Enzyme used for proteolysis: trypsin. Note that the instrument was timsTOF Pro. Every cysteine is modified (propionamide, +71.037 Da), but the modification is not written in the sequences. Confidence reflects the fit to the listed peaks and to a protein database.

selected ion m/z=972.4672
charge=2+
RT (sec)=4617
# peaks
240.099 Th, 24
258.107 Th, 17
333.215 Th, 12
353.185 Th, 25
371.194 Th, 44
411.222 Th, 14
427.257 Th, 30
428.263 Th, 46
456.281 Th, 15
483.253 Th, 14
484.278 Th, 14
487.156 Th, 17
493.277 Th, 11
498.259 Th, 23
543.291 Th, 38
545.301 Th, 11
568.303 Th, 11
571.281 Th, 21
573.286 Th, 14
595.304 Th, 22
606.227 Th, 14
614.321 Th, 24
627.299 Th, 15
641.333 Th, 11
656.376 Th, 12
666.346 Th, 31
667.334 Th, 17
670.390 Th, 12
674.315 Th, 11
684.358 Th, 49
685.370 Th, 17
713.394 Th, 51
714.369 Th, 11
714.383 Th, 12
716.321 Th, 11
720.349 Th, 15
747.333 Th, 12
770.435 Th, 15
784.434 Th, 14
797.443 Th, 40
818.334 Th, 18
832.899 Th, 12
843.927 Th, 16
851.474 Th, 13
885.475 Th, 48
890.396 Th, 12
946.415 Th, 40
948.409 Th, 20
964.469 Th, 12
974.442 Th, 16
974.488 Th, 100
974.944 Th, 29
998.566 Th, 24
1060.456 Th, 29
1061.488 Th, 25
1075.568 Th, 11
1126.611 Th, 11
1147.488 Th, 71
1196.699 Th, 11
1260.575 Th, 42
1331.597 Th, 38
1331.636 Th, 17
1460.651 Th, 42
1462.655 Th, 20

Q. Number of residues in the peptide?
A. Number of residues: 17.

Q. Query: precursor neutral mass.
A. From (m/z − 1.00728) × 2 we get 1942.920 Da.

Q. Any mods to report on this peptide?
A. Nope.

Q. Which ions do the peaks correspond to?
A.
411.222: y3 +YTK
498.259: y4 +S
627.299: y5 +E
946.415: y8 +GDF
1060.456: y9 +N
1147.488: y10 +S
1260.575: y11 +I
1331.597: y12 +A
1460.651: y13 +E
843.927: y15(2+) +LI
258.107: b2 +EQ
371.194: b3 +L
484.278: b4 +I
684.358: b6 +EA
797.443: b7 +I
240.099: b2-18
353.185: b3-18
595.304: b5-18
666.346: b6-18
667.334: b6-17
456.281: a4
427.257: internal-LIEA

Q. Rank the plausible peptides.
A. EQLIEAISNGDFESYTK (confidence 0.99)

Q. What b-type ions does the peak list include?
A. b2, b3, b4, b6 and b7.

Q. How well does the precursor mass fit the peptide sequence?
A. Calculated m/z 972.4653 implies an error of +2.0 ppm.

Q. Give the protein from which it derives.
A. Calcium/calmodulin-dependent protein kinase type II subunit alpha (CAMK2A, Q9UQM7), residues 355 to 371.